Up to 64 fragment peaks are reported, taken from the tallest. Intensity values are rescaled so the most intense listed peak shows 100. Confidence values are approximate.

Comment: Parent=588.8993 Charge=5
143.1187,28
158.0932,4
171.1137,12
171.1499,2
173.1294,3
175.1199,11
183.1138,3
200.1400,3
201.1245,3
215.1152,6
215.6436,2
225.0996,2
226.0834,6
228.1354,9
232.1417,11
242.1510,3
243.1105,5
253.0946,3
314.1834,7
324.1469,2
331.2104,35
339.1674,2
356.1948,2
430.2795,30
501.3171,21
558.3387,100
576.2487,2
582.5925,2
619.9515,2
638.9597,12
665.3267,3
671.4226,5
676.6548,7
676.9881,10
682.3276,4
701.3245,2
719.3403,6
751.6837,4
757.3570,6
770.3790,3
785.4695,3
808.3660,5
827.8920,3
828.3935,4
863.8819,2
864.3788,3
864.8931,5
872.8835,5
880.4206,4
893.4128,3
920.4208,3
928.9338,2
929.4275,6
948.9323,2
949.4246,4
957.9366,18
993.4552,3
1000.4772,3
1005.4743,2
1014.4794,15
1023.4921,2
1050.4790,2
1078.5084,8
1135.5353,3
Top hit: GLENTLHDAKHWHDMELQNLGAVVGR
Match confidence: 0.99
Chemical formula: C127H198N40O39S
Calculated monoisotopic mass: 2939.4461 Da
Share of listed intensity explained: 84%
Bond coverage: 15 of 25
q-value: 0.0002
Source protein: Phakinin (BFSP2, Q13515)
Location: 344-369
Protein's organism: Homo sapiens
Observed mass: 2939.460 Da
Order not shown by the fragments: G1-L2, E3-D8, A9-H13
Fragment annotation: 143.1187: a2 | 158.0932: y1-NH3 | 171.1137: b2 | 175.1199: y1 | 200.1400: int AK | 215.1152: y2-NH3 | 215.6436: y4++ | 225.0996: int HD-CO | 228.1354: int NL | 232.1417: y2 | 242.1510: int LQ | 243.1105: int QN | 253.0946: int HD | 314.1834: y3-NH3 | 324.1469: int HW | 331.2104: y3 | 356.1948: int LQN | 430.2795: y4 | 501.3171: y5 | 558.3387: y6 | 638.9597: b16+++ | 671.4226: y7 | 676.6548: b17+++ | 676.9881: b17+++ isotope | 719.3403: b18+++ | 757.3570: b19+++ | 770.3790: b13++ | 785.4695: y8 | 827.8920: b14++ | 828.3935: b14++ isotope | 880.4206: b8 | 893.4128: b15++ | 948.9323: b16-H2O++ | 949.4246: b16-NH3++ | 957.9366: b16++ | 1005.4743: b17-H2O++ | 1014.4794: b17++ | 1078.5084: b18++ | 1135.5353: b19++

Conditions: Sample origin: Homo sapiens. Conditions of this sample: material: lens fiber cells; extract: urea-insoluble fraction. The sample was digested using trypsin. Spectra were acquired by HCD fragmentation; the instrument was Q Exactive.